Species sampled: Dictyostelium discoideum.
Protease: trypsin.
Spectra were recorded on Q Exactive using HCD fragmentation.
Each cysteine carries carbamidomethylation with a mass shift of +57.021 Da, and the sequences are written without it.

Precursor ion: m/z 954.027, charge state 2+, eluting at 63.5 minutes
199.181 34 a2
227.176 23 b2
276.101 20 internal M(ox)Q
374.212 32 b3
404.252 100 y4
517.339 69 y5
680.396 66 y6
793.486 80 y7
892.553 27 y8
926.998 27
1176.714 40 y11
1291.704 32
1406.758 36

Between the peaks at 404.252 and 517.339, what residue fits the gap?
Gap of 113.087 observed, consistent with residue mass 113.084 for leucine or isoleucine (L/I).

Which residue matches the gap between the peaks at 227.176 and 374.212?
The interval measures 147.036 and matches methionine (M) with oxidation, residue mass 147.035.

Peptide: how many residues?
Peptide length = 17 residues.

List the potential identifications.
LIM(ox)QNDGNLVLYIGSLK, 99%